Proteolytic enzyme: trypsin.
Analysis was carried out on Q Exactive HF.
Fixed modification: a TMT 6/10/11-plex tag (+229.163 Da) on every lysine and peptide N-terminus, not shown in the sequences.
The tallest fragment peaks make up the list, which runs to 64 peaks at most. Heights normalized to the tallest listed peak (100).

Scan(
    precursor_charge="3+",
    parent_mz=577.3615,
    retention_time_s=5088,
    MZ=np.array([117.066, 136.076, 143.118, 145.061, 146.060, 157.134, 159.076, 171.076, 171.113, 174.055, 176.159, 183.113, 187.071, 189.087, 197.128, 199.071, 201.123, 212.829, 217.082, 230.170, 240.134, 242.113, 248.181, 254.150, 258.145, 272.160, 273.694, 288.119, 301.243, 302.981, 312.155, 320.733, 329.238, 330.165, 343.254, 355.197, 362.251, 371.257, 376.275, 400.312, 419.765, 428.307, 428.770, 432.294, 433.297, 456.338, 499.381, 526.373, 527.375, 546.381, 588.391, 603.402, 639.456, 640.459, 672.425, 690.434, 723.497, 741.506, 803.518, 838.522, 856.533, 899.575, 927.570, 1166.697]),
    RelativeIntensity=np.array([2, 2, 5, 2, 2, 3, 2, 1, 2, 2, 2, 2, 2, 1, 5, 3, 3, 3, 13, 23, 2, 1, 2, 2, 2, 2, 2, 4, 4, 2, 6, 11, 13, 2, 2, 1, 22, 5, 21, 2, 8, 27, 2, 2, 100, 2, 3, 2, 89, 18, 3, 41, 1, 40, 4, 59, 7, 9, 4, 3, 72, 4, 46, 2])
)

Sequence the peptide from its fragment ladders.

The uncharged mass of the precursor at m/z 577.3615 (3+) is 1729.063 Da.

y series, C-terminal end first, starting from the mass of water plus a proton (19.018):
y1 376.275: +357.257 = K(+229.16)
y2 433.297: +57.022 = G
y3 546.381: +113.084 = L/I
y4 603.402: +57.021 = G
y5 690.434: +87.032 = S
y6 803.518: +113.084 = L/I
From the end of the y ladder to the whole peptide (MH+): 926.55 = an unread stretch

b fragments, read from the N-terminus, starting with one proton (1.007):
b1 329.238: +328.231 = V with the terminal +229.16
b2 428.307: +99.069 = V
b3 527.375: +99.068 = V
b4 640.459: +113.084 = L/I
b5 741.506: +101.047 = T
b6 856.533: +115.027 = D
b7 927.570: +71.037 = A

Result: VVVITDAISGLGK, 1729.076 Da (calculated). The ladders do not distinguish L from I.

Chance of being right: 0.99
Fragment assignments: y1 at 376.275 | y2 at 433.297 | y3 at 546.381 | y3++ at 273.694 | y4 at 603.402 | y5 at 690.434 | y6 at 803.518 | b1 at 329.238 | b2 at 428.307 | b3 at 527.375 | b4 at 640.459 | b5 at 741.506 | b6 at 856.533 | b7 at 927.570 | y5-H2O at 672.425 | b5-H2O at 723.497 | b6-H2O at 838.522 | b10-H2O at 1166.697 | a1 at 301.243 | a2 at 400.312 | a3 at 499.381 | a7 at 899.575 | internal-SG-CO at 117.066 | internal-GL-CO at 143.118 | internal-SG at 145.061 | internal-DA-CO at 159.076 | internal-GL at 171.113 | internal-IS-H2O at 183.113 | internal-DA at 187.071 | internal-TD-CO at 189.087 | internal-TD-H2O at 199.071 | internal-IS at 201.123 | internal-TD at 217.082 | internal-ISG-H2O at 240.134 | internal-AIS-H2O at 254.150 | internal-ISG at 258.145 | internal-AIS at 272.160 | internal-TDA at 288.119 | internal-ITD-H2O at 312.155 | internal-ITD at 330.165 | whole tag at 230.170